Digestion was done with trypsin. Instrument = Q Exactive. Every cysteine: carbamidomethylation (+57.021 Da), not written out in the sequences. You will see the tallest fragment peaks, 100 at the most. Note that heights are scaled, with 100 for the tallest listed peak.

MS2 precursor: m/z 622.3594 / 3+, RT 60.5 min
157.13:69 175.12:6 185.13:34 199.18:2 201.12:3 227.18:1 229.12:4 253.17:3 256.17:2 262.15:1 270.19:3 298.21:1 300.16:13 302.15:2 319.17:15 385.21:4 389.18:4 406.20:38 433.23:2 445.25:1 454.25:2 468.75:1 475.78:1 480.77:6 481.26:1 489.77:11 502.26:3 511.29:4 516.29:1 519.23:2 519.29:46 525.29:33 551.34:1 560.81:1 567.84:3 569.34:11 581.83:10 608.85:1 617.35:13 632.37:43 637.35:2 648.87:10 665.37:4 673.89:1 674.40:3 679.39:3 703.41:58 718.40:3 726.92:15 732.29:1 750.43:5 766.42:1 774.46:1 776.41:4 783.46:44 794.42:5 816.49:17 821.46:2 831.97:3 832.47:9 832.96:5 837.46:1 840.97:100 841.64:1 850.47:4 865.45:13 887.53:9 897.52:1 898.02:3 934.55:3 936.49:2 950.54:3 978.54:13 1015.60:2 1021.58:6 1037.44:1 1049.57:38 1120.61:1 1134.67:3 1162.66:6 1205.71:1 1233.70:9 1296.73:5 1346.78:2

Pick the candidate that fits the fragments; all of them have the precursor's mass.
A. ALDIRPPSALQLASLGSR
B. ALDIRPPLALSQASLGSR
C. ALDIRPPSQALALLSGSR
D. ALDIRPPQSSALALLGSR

C = ALDIRPPSQALALLSGSR. Matching the b and y ions to the spectrum gives 20 for A, 16 for B, 29 for C and 15 for D.

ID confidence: 99%
Annotation: y16++ (840.97), a2 (157.13), y7 (703.41), y5 (519.29), y15++ (783.46), y6 (632.37), y4 (406.20), b10 (1049.57), b2 (185.13), b10++ (525.29), y8 (816.49), y14++ (726.92), y3 (319.17), b12++ (617.35), b9 (978.54), b3 (300.16), b9++ (489.77), b5 (569.34), b11++ (581.83), y13++ (648.87), b12 (1233.70), y9 (887.53), b8-H2O (832.47), a10 (1021.58), b9-H2O++ (480.77), b11 (1162.66), y1 (175.12), y13 (1296.73), internal-DIR (385.21), b8 (850.47), y4-NH3 (389.18), internal-LD (229.12), internal-IR (270.19), y16-H2O++ (831.97), a9 (950.54), internal-LS (201.12), y14-NH3++ (718.40), y5-NH3 (502.26), a11 (1134.67), b13 (1346.78), internal-ALA (256.17), internal-LL-CO (199.18), y3-NH3 (302.15), a12 (1205.71), y15-H2O++ (774.46), b13++ (673.89), b9-NH3++ (481.26), y2 (262.15), internal-LL (227.18), y17++ (897.52), b10-H2O++ (516.29), internal-LAL (298.21), b5-H2O (551.34)